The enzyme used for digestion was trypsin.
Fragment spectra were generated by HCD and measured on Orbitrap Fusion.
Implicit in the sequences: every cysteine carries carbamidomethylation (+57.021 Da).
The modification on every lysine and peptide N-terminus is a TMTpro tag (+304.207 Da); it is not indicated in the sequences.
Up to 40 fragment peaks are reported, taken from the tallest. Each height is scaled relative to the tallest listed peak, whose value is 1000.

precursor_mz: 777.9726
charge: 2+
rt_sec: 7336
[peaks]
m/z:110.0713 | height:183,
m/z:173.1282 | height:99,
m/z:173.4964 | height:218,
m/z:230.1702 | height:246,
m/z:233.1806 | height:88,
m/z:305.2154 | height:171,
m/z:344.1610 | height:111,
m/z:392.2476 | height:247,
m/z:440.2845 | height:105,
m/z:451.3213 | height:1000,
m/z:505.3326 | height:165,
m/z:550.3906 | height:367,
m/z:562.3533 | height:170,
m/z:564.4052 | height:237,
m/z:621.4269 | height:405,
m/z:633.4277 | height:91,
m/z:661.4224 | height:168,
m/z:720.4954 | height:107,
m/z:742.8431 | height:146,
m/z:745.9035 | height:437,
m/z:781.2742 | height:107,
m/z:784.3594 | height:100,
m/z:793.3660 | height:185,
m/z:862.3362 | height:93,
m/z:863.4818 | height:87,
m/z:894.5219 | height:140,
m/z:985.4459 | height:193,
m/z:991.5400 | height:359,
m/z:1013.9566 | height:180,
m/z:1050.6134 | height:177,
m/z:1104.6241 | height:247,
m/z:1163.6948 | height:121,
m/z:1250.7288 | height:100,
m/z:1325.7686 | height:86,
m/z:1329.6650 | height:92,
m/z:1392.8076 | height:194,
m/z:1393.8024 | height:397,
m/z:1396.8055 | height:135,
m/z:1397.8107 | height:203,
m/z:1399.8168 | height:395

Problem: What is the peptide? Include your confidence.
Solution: {"SLGVDSQIK": 0.99}

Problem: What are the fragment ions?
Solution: y1+ 451.3213 | y2+ 564.4052 | y5+ 894.5219 | y7+ 1050.6134 | y8+ 1163.6948 | b1+ 392.2476 | b2+ 505.3326 | b3+ 562.3533 | b4+ 661.4224 | b6+ 863.4818 | b7+ 991.5400 | b8+ 1104.6241 | a4+ 633.4277 | tag ion 305.2154